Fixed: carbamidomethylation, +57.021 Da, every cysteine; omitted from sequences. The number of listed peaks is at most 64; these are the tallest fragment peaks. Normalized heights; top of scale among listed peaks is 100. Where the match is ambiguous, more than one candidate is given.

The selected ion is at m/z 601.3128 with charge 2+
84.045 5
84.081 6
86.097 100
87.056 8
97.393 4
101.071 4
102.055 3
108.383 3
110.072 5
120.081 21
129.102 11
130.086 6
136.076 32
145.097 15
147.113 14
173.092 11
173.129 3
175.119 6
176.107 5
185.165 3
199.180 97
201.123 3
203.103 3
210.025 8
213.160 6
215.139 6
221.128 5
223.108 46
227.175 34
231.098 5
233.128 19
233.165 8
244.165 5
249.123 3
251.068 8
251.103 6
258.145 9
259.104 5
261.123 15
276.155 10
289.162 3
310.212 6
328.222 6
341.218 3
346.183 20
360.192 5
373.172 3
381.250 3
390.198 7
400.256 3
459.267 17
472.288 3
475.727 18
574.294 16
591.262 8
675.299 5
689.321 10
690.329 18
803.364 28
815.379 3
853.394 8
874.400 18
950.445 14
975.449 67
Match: LITANDDIGGGR
Confidence: 99%
Mods: none; Theoretical neutral mass: 1200.6099 Da; Mass error: +1.0 ppm; Share of listed intensity explained: 55%; Bond coverage: 9 of 11; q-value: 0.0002; Residues whose order the peaks leave open: none
Annotated peaks:
84.045 5 ?
84.081 6 ?
86.097 100 immonium L/I
87.056 8 immonium N
97.393 4 ?
101.071 4 ?
102.055 3 ?
108.383 3 ?
110.072 5 ?
120.081 21 ?
129.102 11 ?
130.086 6 ?
136.076 32 ?
145.097 15 int. TA-CO
147.113 14 ?
173.092 11 int. TA
173.129 3 ?
175.119 6 y1
176.107 5 ?
185.165 3 ?
199.180 97 a2
201.123 3 ?
203.103 3 ?
210.025 8 ?
213.160 6 ?
215.139 6 int. IT
221.128 5 ?
223.108 46 ?
227.175 34 b2
231.098 5 ?
233.128 19 ?
233.165 8 ?
244.165 5 ?
249.123 3 ?
251.068 8 ?
251.103 6 ?
258.145 9 ?
259.104 5 ?
261.123 15 ?
276.155 10 ?
289.162 3 y3
310.212 6 b3-H2O
328.222 6 b3
341.218 3 ?
346.183 20 y4
360.192 5 ?
373.172 3 ?
381.250 3 b4-H2O
390.198 7 ?
400.256 3 ?
459.267 17 y5
472.288 3 ?
475.727 18 ?
574.294 16 y6
591.262 8 ?
675.299 5 ?
689.321 10 y7
690.329 18 ?
803.364 28 y8
815.379 3 ?
853.394 8 ?
874.400 18 y9
950.445 14 ?
975.449 67 y10

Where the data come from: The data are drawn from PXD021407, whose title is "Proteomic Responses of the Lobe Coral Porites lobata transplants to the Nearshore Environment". The material is from Porites lobata. Digestion enzyme: trypsin. Run on Q Exactive, fragmented with HCD.